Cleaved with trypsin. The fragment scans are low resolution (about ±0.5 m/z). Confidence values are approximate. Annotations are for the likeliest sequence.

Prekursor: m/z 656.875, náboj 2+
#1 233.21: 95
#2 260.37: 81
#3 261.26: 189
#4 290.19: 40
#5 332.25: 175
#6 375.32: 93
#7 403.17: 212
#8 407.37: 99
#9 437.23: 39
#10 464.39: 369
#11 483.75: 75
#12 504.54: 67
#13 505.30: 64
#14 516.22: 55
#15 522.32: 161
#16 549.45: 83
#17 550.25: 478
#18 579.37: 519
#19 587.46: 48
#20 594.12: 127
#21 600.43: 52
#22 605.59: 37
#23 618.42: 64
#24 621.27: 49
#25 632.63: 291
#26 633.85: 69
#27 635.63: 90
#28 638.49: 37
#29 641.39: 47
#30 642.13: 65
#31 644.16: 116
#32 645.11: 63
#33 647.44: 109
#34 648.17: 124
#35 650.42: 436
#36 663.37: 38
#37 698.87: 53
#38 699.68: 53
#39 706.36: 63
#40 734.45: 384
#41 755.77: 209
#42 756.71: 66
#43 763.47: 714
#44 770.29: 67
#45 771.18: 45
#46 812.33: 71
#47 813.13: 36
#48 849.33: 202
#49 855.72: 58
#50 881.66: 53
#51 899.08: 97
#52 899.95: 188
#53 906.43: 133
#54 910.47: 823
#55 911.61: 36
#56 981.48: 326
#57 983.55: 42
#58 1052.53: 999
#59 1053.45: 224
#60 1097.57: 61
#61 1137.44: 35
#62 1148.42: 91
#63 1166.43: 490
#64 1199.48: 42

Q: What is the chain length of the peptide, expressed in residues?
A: The peptide is 12 residues long.

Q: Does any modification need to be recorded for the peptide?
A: None.

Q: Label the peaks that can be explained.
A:
  260.37 y2 +IK
  407.37 y3 +F
  464.39 y4 +G
  579.37 y5 +D
  650.42 y6 +A
  763.47 y7 +L
  910.47 y8 +F
  981.48 y9 +A
  1052.53 y10 +A
  1199.48 y11 +F
  600.43 y11(2+)
  261.26 b2 +IF
  332.25 b3 +A
  403.17 b4 +A
  550.25 b5 +F
  663.37 b6 +L
  734.45 b7 +A
  849.33 b8 +D
  906.43 b9 +G
  1166.43 b11 +FI
  1148.42 b11-18
  233.21 a2
  375.32 a4
  522.32 a5
  706.36 a7
  648.17 parent-18(2+)
  911.61 y8 isotope

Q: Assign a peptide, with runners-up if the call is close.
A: IFAAFLADGFIK
Match confidence: 90%

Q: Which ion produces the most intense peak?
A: For m/z 1052.53, the assignment is y10: the last 10 residues (AAFLADGFIK), charge 1+.